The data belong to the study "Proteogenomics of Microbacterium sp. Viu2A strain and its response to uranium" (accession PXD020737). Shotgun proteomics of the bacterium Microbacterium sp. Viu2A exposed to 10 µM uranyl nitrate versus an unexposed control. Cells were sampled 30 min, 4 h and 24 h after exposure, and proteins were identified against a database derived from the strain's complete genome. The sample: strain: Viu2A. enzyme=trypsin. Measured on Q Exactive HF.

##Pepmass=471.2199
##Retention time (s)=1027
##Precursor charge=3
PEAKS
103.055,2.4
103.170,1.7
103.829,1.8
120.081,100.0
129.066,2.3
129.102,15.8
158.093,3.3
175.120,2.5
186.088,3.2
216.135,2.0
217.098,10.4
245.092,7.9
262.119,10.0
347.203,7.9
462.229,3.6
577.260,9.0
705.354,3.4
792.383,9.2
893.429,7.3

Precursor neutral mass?
Using (m/z − 1.00728) × 3, the mass is 1410.638 Da.

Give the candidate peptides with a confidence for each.
FNAGETSKDDATR
Confidence: 99%

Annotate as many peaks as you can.
120.08 immonium F, 129.07 int. AG, 158.09 y1-17, 175.12 y1, 186.09 int. NA, 216.14 int. SK, 245.09 b2-17, 262.12 b2, 347.20 y3, 462.23 y4, 577.26 y5, 705.35 y6, 792.38 y7, 893.43 y8

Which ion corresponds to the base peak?
The peak at m/z 120.081 is assigned to immonium F, which represents the immonium ion of phenylalanine.